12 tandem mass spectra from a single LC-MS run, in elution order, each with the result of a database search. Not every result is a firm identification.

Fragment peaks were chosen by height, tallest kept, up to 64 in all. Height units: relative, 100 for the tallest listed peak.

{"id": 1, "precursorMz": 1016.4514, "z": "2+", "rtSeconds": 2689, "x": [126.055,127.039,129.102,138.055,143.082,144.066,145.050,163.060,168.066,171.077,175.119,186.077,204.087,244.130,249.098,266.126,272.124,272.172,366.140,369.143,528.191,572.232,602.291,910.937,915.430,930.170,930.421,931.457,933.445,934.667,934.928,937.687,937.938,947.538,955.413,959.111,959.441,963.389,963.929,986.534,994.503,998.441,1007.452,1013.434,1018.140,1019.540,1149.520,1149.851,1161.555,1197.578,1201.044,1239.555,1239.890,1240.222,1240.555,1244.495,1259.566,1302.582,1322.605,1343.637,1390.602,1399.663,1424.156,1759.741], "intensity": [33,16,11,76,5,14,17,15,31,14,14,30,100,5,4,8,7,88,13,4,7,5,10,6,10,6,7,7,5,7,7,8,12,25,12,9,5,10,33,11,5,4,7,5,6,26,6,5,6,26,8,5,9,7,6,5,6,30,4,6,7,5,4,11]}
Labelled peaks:
- y2, 272.172
- y1, 175.119
- b16, 1759.741
- b2, 266.126
- p-NH3++, 1007.452
- y5-NH3, 572.232
- b9, 1013.434
- b2-NH3, 249.098
Putative peptide: HQQSTSTQDQLTSSDDPR selected as M+1
Confidence: 50%
Alternative assignments: HQQSTSTQDQ(deam)LTSSDDPR (prob. 5%)
The 1 Da shift has two readings: isotope or deamidation.
Observed mass: 2030.888 Da (M+1 peak)

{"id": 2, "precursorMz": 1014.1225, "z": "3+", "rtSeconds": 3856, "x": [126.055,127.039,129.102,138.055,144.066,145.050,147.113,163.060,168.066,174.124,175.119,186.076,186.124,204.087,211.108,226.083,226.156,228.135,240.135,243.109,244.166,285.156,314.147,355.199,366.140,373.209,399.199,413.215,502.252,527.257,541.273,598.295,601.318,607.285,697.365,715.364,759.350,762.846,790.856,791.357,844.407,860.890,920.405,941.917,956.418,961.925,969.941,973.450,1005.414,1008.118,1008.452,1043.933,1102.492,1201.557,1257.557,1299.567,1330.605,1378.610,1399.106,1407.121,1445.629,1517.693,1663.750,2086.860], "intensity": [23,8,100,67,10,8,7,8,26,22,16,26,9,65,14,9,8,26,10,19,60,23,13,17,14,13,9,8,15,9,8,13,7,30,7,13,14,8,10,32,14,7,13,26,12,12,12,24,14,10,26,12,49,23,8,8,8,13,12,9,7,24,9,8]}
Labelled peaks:
- a1, 129.102
- y2, 244.166
- y9, 1102.492
- p-NH3+++, 1008.452
- y8, 973.450
- y10, 1201.557
- b2, 285.156
- internal-QN, 243.109
- y3-H2O, 355.199
- y4, 502.252
- y7, 844.407
- y3, 373.209
- y6, 715.364
- internal-NQA, 314.147
- b5, 598.295
- y24++, 1378.610
- b16++, 920.405
- b24++, 1399.106
- y18++, 1043.933
- b17++, 969.941
- y8-NH3, 956.418
- p-H2O+++, 1008.118
- b4, 527.257
- b3, 399.199
- y11, 1330.605
- y18, 2086.860
- y2-H2O, 226.156
- y22++, 1257.557
- internal-NQAV, 413.215
- y1, 147.113
- b6, 697.365
- y5, 601.318
- y12, 1445.629
Putative peptide: (cam)-VQNQAVEKPAENDDDEVEEENVEEPK
Confidence: 55%
Observed mass: 3039.346 Da

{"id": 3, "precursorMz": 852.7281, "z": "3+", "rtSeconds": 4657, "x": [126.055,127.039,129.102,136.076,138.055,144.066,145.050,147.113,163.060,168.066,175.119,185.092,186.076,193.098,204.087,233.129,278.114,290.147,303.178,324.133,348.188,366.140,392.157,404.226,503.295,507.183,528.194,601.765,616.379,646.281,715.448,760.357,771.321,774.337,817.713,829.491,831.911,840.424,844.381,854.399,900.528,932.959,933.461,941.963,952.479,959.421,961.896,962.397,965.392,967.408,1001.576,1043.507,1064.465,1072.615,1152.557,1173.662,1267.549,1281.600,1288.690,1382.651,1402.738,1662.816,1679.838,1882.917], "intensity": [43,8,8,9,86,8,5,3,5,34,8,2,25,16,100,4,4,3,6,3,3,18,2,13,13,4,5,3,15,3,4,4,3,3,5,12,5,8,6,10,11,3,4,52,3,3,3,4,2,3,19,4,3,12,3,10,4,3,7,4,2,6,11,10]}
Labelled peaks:
- y1-H2O, 129.102
- b10, 1152.557
- y3, 348.188
- y1, 147.113
- b8, 952.479
- b11, 1281.600
Putative peptide: ENEKEPPKEAEQESEPQVESNK selected as M+1
Confidence: 15%
Alternative assignments: ENEKEPPKEAEQ(deam)ESEPQVESNK (prob. 10%); ENEKEPPKEAEQESEPQ(deam)VESNK (prob. 10%)
The 1 Da shift has two readings: isotope or deamidation.
Observed mass: 2555.162 Da (M+1 peak)

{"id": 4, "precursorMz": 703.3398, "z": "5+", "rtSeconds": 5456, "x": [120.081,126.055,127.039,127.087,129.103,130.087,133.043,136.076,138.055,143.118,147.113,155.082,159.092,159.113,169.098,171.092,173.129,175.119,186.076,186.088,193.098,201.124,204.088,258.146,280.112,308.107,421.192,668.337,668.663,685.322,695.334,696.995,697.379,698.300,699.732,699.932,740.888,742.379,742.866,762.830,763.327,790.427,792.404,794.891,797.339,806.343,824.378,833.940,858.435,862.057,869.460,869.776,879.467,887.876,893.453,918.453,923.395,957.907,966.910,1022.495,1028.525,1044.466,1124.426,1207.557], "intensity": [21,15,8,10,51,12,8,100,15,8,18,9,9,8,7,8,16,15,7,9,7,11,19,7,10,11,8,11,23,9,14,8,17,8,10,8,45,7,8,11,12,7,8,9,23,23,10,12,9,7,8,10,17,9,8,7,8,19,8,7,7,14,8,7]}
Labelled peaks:
- Imm-Y, 136.076
- y1-H2O, 129.103
- y14++, 740.888
- b14++, 806.343
- b14-H2O++, 797.339
- b17-H2O++, 957.907
- y1, 147.113
- y8, 879.467
- y13++, 697.379
- y16++, 833.940
- y1-NH3, 130.087
- b13++ M+1, 763.327
- b13++, 762.830
- p-NH3^5, 699.732
- b15++, 887.876
- Imm-W, 159.092
- b16++, 923.395
- b17++, 966.910
- y17++, 869.460
- b12++, 698.300
- p-NH3^5 M+1, 699.932
- internal-ASV, 258.146
- y15++, 790.427
Putative peptide: REWGDAQEHATNESYASVSGTDIKPQSAYSVK selected as M+1
Confidence: 90%
Molecular formula: C150H227N43O55; Bond coverage: 10 of 31; Observed mass: 3511.663 Da (M+1 peak); Residues the ladder does not order: R1-N12, G20-K24, P25-V31

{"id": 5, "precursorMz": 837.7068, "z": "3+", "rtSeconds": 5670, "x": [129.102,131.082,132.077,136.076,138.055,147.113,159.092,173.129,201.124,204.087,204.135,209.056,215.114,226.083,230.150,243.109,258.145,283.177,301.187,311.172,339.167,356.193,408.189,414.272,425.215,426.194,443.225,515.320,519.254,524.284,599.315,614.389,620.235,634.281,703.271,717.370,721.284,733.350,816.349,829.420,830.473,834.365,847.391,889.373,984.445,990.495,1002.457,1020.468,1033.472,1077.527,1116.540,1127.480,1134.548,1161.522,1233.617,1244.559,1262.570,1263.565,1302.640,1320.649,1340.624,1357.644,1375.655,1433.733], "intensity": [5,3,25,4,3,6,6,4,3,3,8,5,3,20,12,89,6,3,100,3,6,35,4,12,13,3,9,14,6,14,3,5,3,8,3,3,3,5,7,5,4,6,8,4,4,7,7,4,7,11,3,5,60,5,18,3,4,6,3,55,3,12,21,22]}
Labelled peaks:
- a2, 230.150
- y6, 634.281
- y8, 847.391
- y9, 1033.472
- Imm-W, 159.092
- y5, 519.254
- b2, 258.145
- y11, 1263.565
- y7, 733.350
- y20++, 1127.480
- Imm-Y, 136.076
- a1, 131.082
Putative peptide: (cam)-TVYTASHDGC(cam)VTEWNVDSGEAR
Confidence: 40%
Observed mass: 2510.099 Da

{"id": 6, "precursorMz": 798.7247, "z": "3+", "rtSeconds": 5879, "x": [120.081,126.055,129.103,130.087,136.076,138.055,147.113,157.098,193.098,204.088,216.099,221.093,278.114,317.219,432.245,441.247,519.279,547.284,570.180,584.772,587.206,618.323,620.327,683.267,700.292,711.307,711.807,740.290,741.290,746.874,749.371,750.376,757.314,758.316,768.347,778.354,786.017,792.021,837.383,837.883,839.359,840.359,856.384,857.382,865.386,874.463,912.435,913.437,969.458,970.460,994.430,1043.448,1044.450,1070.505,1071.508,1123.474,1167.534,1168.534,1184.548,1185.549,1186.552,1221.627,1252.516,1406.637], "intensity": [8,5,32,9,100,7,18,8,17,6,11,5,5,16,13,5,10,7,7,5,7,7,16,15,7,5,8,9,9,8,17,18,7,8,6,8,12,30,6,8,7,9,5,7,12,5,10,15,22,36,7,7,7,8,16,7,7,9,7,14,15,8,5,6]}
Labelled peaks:
- b8-H2O++, 432.245
- y8, 865.386
- Imm-F, 120.081
- y7, 778.354
- y5, 547.284
- y9, 994.430
- y10, 1123.474
- y6, 618.323
- y12++, 700.292
- b8++, 441.247
- y11, 1252.516
Putative peptide: KLQTSHVSLFEEESC(cam)AGEVSR selected as M+1
Confidence: 90%
Molecular formula: C100H161N29O37S; Bond coverage: 9 of 20; Observed mass: 2393.152 Da (M+1 peak); Residues the ladder does not order: K1-S8, G17-R21

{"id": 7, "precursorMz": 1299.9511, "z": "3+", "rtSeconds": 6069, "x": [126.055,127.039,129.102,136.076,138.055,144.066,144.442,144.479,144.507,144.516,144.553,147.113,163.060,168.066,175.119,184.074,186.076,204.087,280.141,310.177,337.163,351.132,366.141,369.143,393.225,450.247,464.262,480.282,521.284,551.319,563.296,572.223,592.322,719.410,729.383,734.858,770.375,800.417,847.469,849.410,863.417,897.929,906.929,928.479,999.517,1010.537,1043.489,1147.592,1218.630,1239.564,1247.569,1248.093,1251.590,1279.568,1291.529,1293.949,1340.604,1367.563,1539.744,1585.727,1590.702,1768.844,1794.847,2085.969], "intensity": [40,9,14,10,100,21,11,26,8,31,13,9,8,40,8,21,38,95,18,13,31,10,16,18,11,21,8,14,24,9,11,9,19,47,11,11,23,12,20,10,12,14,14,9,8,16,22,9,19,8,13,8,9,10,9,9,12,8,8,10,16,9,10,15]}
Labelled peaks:
- y7, 719.410
- b3, 337.163
- b5, 521.284
- b16++, 770.375
- y21++, 1043.489
- b4, 450.247
- y9, 847.469
- b6, 592.322
- y12, 1218.630
- internal-AAH, 280.141
- y10, 1010.537
- y21, 2085.969
- b18++, 906.929
- b18-H2O++, 897.929
- y1-H2O, 129.102
- y4, 480.282
- y2, 310.177
- b17++, 863.417
- b27++, 1340.604
- b8, 800.417
- b15++, 734.858
- b7, 729.383
- internal-LAAH, 393.225
- Imm-Y, 136.076
- b9, 928.479
- y18, 1768.844
- y11, 1147.592
- y1, 147.113
- y5, 551.319
- p-H2O+++, 1293.949
- b10, 999.517
- b16, 1539.744
- b25++, 1239.564
Putative peptide: AAH(cam)LAAHAQASTSHGAWSPGYGGYASDAHYGAPAAGLYK
Confidence: 40%
Alternative assignments: (cam)-AAHLAAHAQASTSHGAWSPGYGGYASDAHYGAPAAGLYK (prob. 20%)
The site of the modification is ambiguous.
Observed mass: 3896.831 Da

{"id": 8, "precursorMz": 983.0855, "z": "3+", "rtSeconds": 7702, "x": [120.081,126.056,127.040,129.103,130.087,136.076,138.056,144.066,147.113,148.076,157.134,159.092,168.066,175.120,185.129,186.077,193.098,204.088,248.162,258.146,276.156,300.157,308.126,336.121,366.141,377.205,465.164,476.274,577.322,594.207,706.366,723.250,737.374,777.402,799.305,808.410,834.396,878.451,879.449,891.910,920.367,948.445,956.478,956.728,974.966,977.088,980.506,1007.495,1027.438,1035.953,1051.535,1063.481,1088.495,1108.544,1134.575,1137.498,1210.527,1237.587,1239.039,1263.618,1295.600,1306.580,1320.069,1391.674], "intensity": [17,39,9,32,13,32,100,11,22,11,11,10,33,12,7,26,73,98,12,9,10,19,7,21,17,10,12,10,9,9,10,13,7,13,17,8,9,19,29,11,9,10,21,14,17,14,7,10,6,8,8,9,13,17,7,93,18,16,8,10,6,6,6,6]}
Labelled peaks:
- a1, 193.098
- Imm-Y, 136.076
- y1-H2O, 129.103
- y1, 147.113
- b2, 336.121
- y8, 878.451
- b12++, 799.305
- y10, 1108.544
- y11, 1237.587
- p-H2O+++, 977.088
- b5, 723.250
- y7, 777.402
- y1-NH3, 130.087
- y2, 248.162
- b3, 465.164
- y4, 476.274
- y6, 706.366
- y9, 1007.495
- y3, 377.205
- y5, 577.322
- b4, 594.207
- y18++, 1063.481
- b14++, 920.367
- a2, 308.126
- y22++, 1306.580
Putative peptide: (cam)-YDEEEVNEEC(cam)KDIETETAETVETK
Confidence: 70%
Observed mass: 2946.235 Da

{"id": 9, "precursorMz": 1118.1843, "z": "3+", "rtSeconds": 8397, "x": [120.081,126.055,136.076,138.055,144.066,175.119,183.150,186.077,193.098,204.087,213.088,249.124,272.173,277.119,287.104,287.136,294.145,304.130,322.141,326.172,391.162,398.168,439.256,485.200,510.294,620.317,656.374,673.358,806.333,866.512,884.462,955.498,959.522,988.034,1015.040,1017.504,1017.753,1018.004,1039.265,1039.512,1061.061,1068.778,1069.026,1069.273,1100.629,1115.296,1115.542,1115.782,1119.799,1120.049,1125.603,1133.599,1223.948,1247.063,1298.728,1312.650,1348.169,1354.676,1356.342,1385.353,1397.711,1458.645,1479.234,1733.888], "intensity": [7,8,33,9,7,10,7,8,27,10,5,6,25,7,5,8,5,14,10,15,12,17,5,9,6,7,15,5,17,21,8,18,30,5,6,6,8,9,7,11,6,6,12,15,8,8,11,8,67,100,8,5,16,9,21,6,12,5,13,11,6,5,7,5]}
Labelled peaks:
- Imm-Y, 136.076
- y2, 272.173
- y9, 955.498
- y1, 175.119
- y8, 884.462
- y11, 1125.603
- Imm-F, 120.081
- y13, 1354.676
Putative peptide: FGNEINPDGSYTYFYETNN(deam)GIAAQEQGVPR
Confidence: 45%
Alternative assignments: FGNEINPDGSYTYFYETN(deam)NGIAAQEQGVPR (prob. 10%)
The site of the modification is ambiguous.
Observed mass: 3351.531 Da

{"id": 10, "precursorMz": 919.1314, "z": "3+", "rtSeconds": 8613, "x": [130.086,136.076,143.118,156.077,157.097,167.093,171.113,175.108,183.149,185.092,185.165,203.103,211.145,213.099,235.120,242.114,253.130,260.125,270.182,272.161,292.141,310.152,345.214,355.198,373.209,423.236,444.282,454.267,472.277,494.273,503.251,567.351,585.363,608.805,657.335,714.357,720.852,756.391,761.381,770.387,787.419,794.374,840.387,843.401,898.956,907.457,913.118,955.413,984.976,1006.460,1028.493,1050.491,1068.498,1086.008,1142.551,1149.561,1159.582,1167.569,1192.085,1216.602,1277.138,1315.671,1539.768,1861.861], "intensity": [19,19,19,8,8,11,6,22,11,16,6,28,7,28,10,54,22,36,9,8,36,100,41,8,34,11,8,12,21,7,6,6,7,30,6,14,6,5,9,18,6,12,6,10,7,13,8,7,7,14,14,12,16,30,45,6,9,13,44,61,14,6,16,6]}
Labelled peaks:
- y10, 1216.602
- y9-NH3, 1142.551
- y19++, 1192.085
- a4, 345.214
- b4, 373.209
- y10++, 608.805
- b2, 203.103
- a2, 175.108
- y1-NH3, 130.086
- b13++, 770.387
- b13, 1539.768
- b2-H2O, 185.092
- y21++, 1277.138
- b13-H2O++, 761.381
- y9, 1159.582
- p-H2O+++, 913.118
- b4-H2O, 355.198
- internal-TAV, 272.161
Putative peptide: TTAVHHEDHLRLEGD(me)FQEPERPK
Confidence: 10%
Alternative assignments: TTAVHHEDHLRLEGDFQEPE(me)RPK (prob. 5%); TTAVHHEDHLRLEGDFQE(me)PERPK (prob. 5%); TTAVHHEDHLRLEGDFQEPER(me)PK (prob. 5%)
The site of the modification is ambiguous.
Observed mass: 2754.372 Da

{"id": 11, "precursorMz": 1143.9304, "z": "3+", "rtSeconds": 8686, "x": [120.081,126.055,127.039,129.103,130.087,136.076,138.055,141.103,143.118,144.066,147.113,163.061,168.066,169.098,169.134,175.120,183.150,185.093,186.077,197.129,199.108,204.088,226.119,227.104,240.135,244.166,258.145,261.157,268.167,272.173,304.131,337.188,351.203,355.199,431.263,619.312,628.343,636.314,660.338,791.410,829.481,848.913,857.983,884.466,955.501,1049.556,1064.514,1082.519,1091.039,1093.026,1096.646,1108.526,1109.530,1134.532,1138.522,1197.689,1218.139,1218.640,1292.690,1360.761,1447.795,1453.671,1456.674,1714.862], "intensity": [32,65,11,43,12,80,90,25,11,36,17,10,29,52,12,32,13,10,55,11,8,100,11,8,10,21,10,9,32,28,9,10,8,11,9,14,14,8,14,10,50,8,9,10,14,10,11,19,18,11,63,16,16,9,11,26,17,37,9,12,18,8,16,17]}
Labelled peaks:
- Imm-Y, 136.076
- y11, 1096.646
- y8, 829.481
- y1-H2O, 129.103
- internal-PAV, 268.167
- y12, 1197.689
- b11, 1082.519
- y14, 1447.795
- y1, 147.113
- internal-PAVSYT, 619.312
- b7, 660.338
- y13, 1360.761
- y1-NH3, 130.087
- b11-H2O, 1064.514
- internal-PAVS, 355.199
- internal-AAP, 240.135
- internal-AVS, 258.145
- y17++, 857.983
- y2, 261.157
- b3-H2O, 304.131
- y4, 431.263
Putative peptide: YSAAPAVSYTAPISYTAPAVSYTPAVPTTVAVNK selected as M+1
Confidence: 90%
Molecular formula: C158H242N36O49; Bond coverage: 11 of 33; Observed mass: 3428.769 Da (M+1 peak); Residues the ladder does not order: Y1-V7, S8-A11, P12-A17, P18-V20, P24-V26, P27-V30, A31-V32

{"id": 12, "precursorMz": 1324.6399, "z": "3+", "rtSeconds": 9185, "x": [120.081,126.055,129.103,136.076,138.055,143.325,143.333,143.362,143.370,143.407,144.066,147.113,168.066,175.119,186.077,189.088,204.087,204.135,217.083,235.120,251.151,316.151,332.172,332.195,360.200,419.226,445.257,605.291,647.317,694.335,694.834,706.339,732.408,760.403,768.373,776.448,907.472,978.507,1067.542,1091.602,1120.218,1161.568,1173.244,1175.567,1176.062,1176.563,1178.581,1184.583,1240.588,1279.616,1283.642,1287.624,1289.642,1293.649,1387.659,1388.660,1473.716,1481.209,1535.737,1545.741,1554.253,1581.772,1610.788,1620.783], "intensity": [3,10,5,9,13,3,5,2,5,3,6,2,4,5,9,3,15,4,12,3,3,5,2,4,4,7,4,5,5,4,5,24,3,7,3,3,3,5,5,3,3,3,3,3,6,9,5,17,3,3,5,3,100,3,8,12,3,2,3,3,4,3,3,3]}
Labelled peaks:
- y13, 1388.660
- y11, 1176.563
- Imm-Y, 136.076
- y22++, 1176.062
- b6, 605.291
- y13++, 694.834
- y1, 175.119
- y3, 360.200
- y23++, 1240.588
- b2, 189.088
- Imm-F, 120.081
- b11, 1161.568
- y14, 1535.737
- b14-NH3, 1473.716
- y14++, 768.373
Putative peptide: STVTESESLQVTEVEPAGAINEYFPN(deam)SSNATENIANR selected as M+2
Confidence: 35%
Alternative assignments: STVTESESLQVTEVEPAGAINEYFPNSSNATENIANR selected as M+3 (prob. 25%); STVTESESLQVTEVEPAGAIN(deam)EYFPNSSNATENIANR selected as M+2 (prob. 15%)
The 1 Da shift has two readings: isotope or deamidation.
Observed mass: 3970.898 Da (M+2 peak)

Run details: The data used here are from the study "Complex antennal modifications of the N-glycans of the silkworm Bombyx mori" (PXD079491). This one is from Bombyx mori. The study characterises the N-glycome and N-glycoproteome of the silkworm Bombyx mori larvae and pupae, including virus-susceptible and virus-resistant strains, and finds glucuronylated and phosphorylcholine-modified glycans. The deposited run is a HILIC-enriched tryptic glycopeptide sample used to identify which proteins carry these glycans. Recorded for this sample: extract: HILIC glycopeptide enrichment, trypsin in-solution digest. The protease used was trypsin. The instrument was Q Exactive HF, and the fragmentation method was HCD.